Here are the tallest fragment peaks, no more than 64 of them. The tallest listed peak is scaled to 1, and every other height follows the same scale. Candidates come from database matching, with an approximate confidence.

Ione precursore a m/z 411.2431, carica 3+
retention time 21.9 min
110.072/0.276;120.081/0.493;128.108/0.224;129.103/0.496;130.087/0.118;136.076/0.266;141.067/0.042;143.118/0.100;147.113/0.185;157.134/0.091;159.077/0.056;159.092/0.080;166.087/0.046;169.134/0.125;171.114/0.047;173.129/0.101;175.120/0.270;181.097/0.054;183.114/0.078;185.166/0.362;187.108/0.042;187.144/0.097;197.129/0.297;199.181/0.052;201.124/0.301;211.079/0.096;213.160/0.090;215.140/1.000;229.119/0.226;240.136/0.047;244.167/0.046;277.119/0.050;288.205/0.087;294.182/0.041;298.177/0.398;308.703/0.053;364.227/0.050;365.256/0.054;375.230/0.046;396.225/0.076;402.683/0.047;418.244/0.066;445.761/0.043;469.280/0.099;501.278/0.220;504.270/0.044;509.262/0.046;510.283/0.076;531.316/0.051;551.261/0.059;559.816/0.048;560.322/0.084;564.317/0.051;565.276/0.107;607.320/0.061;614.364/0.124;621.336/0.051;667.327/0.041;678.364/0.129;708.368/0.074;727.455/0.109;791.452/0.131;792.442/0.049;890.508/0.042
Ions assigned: 175.120 = y1 | 418.244 = y3 | 565.276 = y4 | 678.364 = y5 | 791.452 = y6 | 396.225 = y6++ | 890.508 = y7 | 445.761 = y7++ | 510.283 = y8++ | 559.816 = y9++ | 213.160 = b2 | 614.364 = y5-CH4SO | 364.227 = y6-CH4SO++ | 501.278 = y8-H2O++ | 185.166 = a2
Putative peptide: IVEVLLM(ox)KDR
Estimated confidence: 0.99
Chemical formula: C54H98N14O16S; Theoretical neutral mass: 1230.7006 Da; Intensity explained: 22%; Bonds covered: 8 of 9

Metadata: Source species: Homo sapiens. The digest was prepared with trypsin. The measurements were made on Orbitrap Fusion Lumos.